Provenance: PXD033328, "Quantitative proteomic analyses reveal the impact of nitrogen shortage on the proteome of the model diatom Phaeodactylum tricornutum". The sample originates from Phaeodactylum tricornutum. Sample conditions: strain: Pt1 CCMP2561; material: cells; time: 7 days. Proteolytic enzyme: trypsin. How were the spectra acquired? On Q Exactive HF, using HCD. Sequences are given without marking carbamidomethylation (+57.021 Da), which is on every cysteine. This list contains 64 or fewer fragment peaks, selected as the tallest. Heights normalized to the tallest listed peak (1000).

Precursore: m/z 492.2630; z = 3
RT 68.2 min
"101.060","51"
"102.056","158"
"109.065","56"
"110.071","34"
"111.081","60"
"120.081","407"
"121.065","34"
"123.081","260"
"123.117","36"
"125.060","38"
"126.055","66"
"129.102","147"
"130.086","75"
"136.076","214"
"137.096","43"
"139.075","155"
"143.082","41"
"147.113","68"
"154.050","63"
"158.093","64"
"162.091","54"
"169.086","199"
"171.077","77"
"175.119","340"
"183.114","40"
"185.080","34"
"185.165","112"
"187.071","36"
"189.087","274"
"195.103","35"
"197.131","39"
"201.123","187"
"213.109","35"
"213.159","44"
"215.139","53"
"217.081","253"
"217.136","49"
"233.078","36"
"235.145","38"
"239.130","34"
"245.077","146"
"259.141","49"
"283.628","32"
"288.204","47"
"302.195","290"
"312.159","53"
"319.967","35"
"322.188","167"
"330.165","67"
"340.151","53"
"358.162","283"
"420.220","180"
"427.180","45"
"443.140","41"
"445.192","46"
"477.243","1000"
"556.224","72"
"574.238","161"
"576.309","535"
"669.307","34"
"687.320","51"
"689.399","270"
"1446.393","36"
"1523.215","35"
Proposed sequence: SEIDEIVLVGGSTR (secure)
Chemical formula: C62H107N17O24
Error: -0.2 ppm
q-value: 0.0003
Protein: BiP (Q41074)
Location: 356-369
Order taken from the database: S1-E2, G11-T13
What each peak is:
imm(E) 102.06
y1-NH3 158.09
y1 175.12
IV-CO internal 185.17
a2 189.09
IV internal 213.16
b2 217.08
DE internal 245.08
y2-NH3 259.14
b3-H2O 312.16
b3 330.17
EID-H2O internal 340.15
EID internal 358.16
y4 420.22
b4-H2O 427.18
b4 445.19
y5 477.24
b5-H2O 556.22
b5 574.24
y6 576.31
b6-H2O 669.31
b6 687.32
y7 689.40